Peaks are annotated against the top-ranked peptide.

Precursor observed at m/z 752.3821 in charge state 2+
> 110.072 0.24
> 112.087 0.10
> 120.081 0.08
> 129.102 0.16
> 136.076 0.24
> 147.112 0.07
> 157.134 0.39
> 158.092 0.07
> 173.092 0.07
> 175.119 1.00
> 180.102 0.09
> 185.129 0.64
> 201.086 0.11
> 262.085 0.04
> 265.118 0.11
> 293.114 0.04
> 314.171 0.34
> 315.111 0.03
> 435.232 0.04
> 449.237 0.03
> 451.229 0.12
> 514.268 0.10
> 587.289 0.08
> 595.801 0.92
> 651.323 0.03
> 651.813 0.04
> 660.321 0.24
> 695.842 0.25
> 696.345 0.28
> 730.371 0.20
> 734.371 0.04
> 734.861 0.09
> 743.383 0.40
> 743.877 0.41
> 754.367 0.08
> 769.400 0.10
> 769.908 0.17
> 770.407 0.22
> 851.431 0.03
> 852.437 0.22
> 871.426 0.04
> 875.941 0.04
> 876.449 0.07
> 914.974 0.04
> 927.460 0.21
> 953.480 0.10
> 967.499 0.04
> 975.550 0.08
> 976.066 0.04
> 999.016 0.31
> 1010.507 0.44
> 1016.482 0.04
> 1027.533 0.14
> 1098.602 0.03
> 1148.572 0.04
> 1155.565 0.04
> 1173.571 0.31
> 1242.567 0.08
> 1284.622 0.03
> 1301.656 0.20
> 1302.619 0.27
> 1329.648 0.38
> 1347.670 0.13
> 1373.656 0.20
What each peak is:
175.12: y1
451.23: y3
435.23: y6 2+
1027.53: y8
514.27: y8 2+
595.80: y9 2+
660.32: y10 2+
695.84: y11 2+
185.13: b2
314.17: b3
734.37: b7
1329.65: b11
158.09: y1-NH3
852.44: y6-NH3
953.48: y7-NH3
1010.51: y8-NH3
1173.57: y9-NH3
587.29: y9-NH3 2+
1302.62: y10-NH3
651.32: y10-H2O 2+
651.81: y10-NH3 2+
1373.66: y11-NH3
157.13: a2
1301.66: a11
743.38: parent-H2O 2+
743.88: parent-NH3 2+
173.09: AE-CO internal
201.09: AE internal
265.12: EY-CO internal
293.11: EY internal
112.09: imm(R-NH3)
120.08: imm(F)
136.08: imm(Y)
696.35: y11 2+ 13C
Call: IAEYGTVYRFER
How sure: very strong, 99%
Modified residues: none
Mass error: -1.4 ppm
Share of listed intensity explained: 75%
Backbone bonds with an ion: 8 of 11
Species: Frankia alni
Neutral mass: 1502.750 Da

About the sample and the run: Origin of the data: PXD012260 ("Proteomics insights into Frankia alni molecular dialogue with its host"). Sample: Frankia alni ACN14a. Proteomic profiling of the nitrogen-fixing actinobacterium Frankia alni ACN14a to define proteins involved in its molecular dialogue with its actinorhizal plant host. Recorded for this sample: strain: ACN14a. Protein cleavage by trypsin. Mass spectrometer used: Q Exactive.